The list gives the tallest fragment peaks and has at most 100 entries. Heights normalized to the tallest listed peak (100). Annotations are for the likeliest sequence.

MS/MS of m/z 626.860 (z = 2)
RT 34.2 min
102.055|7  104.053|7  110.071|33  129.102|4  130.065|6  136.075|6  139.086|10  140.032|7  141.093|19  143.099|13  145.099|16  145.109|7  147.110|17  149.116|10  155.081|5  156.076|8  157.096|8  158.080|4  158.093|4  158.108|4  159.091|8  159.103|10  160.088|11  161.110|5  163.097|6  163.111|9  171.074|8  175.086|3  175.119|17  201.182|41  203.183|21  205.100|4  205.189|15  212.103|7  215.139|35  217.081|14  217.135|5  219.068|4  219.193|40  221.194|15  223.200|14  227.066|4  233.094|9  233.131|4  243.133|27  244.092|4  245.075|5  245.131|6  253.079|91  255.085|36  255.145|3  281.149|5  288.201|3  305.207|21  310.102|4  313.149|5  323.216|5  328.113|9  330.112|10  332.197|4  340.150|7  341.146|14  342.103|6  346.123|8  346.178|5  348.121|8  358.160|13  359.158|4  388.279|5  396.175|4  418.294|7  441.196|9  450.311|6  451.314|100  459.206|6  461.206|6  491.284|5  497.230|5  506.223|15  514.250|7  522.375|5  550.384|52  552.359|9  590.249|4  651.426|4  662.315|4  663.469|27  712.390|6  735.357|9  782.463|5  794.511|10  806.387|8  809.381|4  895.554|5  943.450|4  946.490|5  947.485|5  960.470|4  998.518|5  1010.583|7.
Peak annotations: 451.314 -> y1, 550.384 -> y2, 663.469 -> y3, 794.511 -> y4, 895.554 -> y5, 1010.583 -> y6, 243.133 -> b2, 358.160 -> b3, 459.206 -> b4, 590.249 -> b5, 340.150 -> b3-H2O, 441.196 -> b4-H2O, 215.139 -> a2, 328.113 -> internal-EDT-H2O, 330.112 -> internal-DTM-H2O, 346.123 -> internal-EDT, 346.178 -> internal-TML, 348.121 -> internal-DTM, 461.206 -> internal-DTML, 102.055 -> immonium E, 104.053 -> immonium M
Ranked matches: {"LEDTMLVK(+304.21)": "very high, 99%"}
Modifications: an iTRAQ 8-plex tag on K8
Monoisotopic mass: 1251.7051 Da
Explained intensity: 31%
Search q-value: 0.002

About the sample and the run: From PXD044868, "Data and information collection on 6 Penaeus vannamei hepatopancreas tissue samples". The sample comes from Penaeus vannamei. Proteins were digested with trypsin. What were the spectra measured on? Q Exactive HF.